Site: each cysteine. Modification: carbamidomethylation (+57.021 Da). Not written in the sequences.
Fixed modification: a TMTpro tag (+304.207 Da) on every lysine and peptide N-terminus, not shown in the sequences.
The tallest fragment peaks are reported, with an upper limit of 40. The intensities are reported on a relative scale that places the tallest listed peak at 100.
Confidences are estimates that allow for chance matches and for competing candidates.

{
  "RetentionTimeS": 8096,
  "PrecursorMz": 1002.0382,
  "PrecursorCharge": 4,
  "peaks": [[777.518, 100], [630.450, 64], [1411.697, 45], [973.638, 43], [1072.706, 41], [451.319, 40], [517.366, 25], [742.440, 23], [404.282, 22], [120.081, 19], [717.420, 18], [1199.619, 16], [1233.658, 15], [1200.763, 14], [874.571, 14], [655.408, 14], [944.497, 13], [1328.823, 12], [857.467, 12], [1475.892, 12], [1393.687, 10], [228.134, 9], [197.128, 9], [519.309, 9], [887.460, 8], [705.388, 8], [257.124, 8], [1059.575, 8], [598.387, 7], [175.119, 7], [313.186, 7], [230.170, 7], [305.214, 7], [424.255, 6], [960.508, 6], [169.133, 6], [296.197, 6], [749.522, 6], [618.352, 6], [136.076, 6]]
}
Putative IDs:
* VLIFPVVQQFTEAFVQALQMPDGPTSDSGFK (prob. 0.99)
Modified residues: only the fixed ones
Theoretical neutral mass: 4004.1255 Da
Precursor error: -0.4 ppm
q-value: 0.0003
Residues the ladder does not order: T11-M20, P21-D22, G23-T25
Peaks accounted for: 451.319 [y1], 598.387 [y2], 655.408 [y3], 742.440 [y4], 857.467 [y5], 944.497 [y6], 1199.619 [y9], 1411.697 [y11], 404.282 [b1], 517.366 [b2], 630.450 [b3], 777.518 [b4], 874.571 [b5], 973.638 [b6], 1072.706 [b7], 1200.763 [b8], 1328.823 [b9], 1475.892 [b10], 1393.687 [y11-H2O], 749.522 [a4], 169.133 [int PV-CO], 197.128 [int PV], 228.134 [int VQ], 257.124 [int QQ], 296.197 [int PVV], 313.186 [int QAL], 424.255 [int PVVQ], 120.081 [F immonium], 305.214 [intact tag]

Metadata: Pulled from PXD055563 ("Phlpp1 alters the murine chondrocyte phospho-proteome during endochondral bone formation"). In terms of species, the sample is from Mus musculus. Sample conditions: material: chondrocytes; extract: total protein (unenriched); fraction: 02. Cleavage enzyme: trypsin. The instrument was Orbitrap Fusion Lumos.